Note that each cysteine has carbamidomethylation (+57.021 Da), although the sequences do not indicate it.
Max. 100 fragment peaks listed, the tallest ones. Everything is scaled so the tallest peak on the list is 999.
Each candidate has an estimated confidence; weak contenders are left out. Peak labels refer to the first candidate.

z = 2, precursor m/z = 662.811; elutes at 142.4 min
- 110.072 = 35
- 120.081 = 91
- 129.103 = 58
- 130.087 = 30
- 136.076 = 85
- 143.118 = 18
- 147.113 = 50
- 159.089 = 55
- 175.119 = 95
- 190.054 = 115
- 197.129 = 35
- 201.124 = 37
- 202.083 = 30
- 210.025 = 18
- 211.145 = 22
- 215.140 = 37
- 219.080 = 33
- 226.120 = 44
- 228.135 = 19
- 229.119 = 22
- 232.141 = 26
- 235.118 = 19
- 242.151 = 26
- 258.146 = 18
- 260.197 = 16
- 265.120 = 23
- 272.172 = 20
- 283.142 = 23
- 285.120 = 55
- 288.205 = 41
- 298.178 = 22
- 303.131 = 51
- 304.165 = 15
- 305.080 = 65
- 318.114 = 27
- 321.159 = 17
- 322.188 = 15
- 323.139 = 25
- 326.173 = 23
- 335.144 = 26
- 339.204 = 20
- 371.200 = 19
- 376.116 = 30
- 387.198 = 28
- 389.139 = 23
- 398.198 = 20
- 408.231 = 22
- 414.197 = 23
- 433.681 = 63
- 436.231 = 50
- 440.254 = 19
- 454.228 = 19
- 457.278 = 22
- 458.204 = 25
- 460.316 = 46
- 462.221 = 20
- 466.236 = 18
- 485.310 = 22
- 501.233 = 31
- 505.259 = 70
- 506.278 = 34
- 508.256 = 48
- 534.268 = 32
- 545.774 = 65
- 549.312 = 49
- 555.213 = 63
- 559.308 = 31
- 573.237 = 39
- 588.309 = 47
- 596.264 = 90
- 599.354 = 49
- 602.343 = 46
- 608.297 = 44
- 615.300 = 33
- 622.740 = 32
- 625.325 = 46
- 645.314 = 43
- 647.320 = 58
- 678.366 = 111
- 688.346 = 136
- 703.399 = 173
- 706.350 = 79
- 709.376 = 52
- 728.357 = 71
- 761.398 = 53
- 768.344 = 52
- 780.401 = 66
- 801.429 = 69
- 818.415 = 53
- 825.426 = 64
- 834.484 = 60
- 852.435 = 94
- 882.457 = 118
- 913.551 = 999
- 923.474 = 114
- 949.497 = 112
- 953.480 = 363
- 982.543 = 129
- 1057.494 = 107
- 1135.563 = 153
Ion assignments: y1 = 147.113; y4 = 460.316; y7 = 834.484; y8 = 949.497; y10 = 1135.563; b1 = 190.054; b2 = 305.080; b3 = 376.116; y1-H2O = 129.103; y1-NH3 = 130.087; immonium W = 159.089
First choice: [Acetyl]-M[Oxidation]DADSWTTLVK
Probability: 90%
Alternatives: nothing close
Mods: acetylation on the N-terminus and oxidation on M1 | Formula: C57H89N13O21S | Matched intensity: 13% | Bonds covered: 6 of 10 | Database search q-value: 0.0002 | Precursor neutral mass: 1323.607 Da | Order taken from the database: S5-T7, T8-V10

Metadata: Species listed for the study: Homo sapiens and Toxoplasma gondii RH. Conditions of this sample: strain: RH AP2XII-1 mAID / AP2XI-2 mAID; material: infected human foreskin fibroblast cells; genotype: AP2XII-1 and AP2XI-2 conditional double knockdown (auxin-inducible degron); treatment: indole-3-acetic acid (AP2 depletion); time: 48 h; medium: DMEM with 10% fetal bovine serum. Protease for the digest: trypsin. Mass spectrometer used: Q Exactive HF.